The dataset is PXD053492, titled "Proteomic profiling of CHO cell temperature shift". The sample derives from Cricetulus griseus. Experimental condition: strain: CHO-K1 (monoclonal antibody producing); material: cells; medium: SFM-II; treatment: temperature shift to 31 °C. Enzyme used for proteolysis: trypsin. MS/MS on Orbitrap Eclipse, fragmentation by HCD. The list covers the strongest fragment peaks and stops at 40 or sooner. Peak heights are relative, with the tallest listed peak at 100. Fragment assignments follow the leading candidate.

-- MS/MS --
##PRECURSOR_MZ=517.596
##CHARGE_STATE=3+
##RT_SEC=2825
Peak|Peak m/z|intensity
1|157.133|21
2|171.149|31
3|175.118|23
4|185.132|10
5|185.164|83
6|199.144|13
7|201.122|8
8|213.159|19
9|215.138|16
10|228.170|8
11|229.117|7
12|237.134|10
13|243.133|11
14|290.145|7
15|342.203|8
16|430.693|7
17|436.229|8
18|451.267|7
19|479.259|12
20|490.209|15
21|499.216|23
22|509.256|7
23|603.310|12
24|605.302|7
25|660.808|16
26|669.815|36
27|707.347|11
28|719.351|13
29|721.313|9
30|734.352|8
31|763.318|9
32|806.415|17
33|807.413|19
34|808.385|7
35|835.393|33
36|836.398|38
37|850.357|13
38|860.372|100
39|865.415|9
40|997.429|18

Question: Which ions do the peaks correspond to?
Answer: 175.118 (y1); 290.145 (y2); 763.318 (y6); 860.372 (y7); 430.693 (y7^2); 997.429 (y8); 499.216 (y8^2); 605.302 (y10^2); 669.815 (y11^2); 719.351 (y12^2); 213.159 (b2); 342.203 (b3); 490.209 (y8-18^2); 660.808 (y11-18^2); 185.164 (a2); 201.122 (internal-VE-28); 215.138 (internal-EI-28); 229.117 (internal-VE); 237.134 (internal-VH); 243.133 (internal-EI); 479.259 (internal-EIVH)

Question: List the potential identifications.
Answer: LVEIVHPSQEEDR
ID confidence: firm, 99%

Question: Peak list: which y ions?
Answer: y1, y2, y6, y7, y8, y10, y11 and y12.

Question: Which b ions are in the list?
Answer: b2 and b3.

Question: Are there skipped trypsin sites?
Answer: It has none.

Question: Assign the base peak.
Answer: Assignment for m/z 860.372: y7, i.e. the last 7 residues (PSQEEDR), charge 1+.